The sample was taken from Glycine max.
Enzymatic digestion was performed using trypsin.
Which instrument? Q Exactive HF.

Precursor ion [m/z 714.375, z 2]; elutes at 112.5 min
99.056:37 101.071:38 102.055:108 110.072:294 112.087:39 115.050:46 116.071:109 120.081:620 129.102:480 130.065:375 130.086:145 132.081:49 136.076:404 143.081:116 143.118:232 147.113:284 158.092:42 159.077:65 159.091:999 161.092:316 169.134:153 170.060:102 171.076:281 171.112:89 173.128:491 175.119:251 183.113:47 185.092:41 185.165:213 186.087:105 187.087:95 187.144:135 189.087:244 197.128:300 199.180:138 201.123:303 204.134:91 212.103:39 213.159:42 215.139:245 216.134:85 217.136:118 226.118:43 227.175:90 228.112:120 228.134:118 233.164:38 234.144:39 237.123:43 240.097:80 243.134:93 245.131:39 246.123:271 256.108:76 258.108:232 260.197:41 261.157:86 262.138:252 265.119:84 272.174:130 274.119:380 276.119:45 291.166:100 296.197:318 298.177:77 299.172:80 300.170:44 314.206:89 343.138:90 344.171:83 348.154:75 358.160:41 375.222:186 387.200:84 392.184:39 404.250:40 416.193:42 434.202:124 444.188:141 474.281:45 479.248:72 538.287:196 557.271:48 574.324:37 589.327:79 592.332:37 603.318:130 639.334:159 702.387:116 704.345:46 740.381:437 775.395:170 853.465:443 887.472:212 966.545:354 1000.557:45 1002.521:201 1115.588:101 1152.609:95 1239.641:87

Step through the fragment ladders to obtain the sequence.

A neutral mass of 1426.735 Da follows from the precursor at m/z 714.375 with charge 2+.

The y ions, taken from the C-terminus, build up from water plus a proton (19.018):
y1 147.113: +128.095 = K
y2 262.138: +115.025 = D
y3 375.222: +113.084 = L/I
y4 538.287: +163.065 = Y
y5 639.334: +101.047 = T
y6 740.381: +101.047 = T
y7 853.465: +113.084 = L/I
y8 966.545: +113.080 = L/I
y9 1152.609: +186.064 = W
y10 1239.641: +87.032 = S
Last y ion to MH+: 188.10 = a stretch of undetermined residues

Beginning at a proton (1.007), read the b ions from the N-terminus:
b2 189.087: +188.080 = tentatively G + M, or S + T, order unknown
b3 276.119: +87.032 = S

So far the sequence reads [188.080 Da]SWLLTTYLDK, with masses in place of the unread parts. L = Leu or Ile.

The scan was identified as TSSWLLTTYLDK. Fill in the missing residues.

188.080: TS, 188.080 by calculation
The whole peptide comes to 1426.734 Da, against 1426.735 measured.

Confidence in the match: almost certain
Marked peaks:
mz,ion
129.102,y1-H2O
130.086,y1-NH3
136.076,immonium Y
147.113,y1
159.091,immonium W
161.092,a2
171.076,b2-H2O
189.087,b2
258.108,b3-H2O
262.138,y2
276.119,b3
375.222,y3
387.200,internal SWL
392.184,internal YLD
444.188,b4-H2O
479.248,internal LTTY
538.287,y4
557.271,b5-H2O
639.334,y5
740.381,y6
853.465,y7
966.545,y8
1152.609,y9
1239.641,y10